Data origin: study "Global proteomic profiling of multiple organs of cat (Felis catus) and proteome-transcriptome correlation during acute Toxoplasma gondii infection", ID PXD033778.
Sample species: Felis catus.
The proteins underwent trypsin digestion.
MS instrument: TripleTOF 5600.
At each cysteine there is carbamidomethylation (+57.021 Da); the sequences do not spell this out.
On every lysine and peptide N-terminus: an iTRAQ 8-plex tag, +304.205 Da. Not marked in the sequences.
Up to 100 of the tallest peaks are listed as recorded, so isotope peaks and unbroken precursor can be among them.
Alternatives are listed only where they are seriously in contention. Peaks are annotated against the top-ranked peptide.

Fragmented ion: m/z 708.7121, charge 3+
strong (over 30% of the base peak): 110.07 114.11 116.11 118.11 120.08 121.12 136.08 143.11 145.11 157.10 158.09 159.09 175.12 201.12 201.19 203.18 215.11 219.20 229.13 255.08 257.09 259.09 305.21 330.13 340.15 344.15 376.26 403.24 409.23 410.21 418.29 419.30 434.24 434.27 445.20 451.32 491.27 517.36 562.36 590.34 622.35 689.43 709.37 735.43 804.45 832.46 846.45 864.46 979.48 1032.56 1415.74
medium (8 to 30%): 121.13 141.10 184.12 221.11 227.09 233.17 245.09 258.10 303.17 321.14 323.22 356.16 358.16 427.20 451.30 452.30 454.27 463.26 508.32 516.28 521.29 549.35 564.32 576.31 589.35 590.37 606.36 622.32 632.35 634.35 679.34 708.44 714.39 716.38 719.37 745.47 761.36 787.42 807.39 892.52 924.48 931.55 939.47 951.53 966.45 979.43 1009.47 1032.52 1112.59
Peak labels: reporter ion at 114.11, reporter ion at 116.11, reporter ion at 118.11, reporter ion at 121.12, y(1)-NH3+ at 158.09, y(1)+ at 175.12, y(2)-NH3+ at 229.13, whole tag at 305.21, LDE-H2O internal at 340.15, DLD internal at 344.15, LDE internal at 358.16, y(3)+ at 409.23, b(2)+ at 491.27, a(3)+ at 562.36, b(3)+ at 590.34, b(4)+ at 689.43, b(5)+ at 804.45, y(7)-H2O+ at 846.45, y(7)+ at 864.46, y(8)+ at 979.48, b(7)+ at 1032.56
Likeliest peptide: EGVVDLDLDELNVYAR
Reliability: 99%
PTMs: only the fixed ones
Precursor error: +4.3 ppm
Matched intensity: 30%
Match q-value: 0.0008
Protein: Mab-21 domain containing 2 (MB21D2, A0ABI7Y5U2)
Protein's organism: Felis catus
Measured neutral mass: 2123.114 Da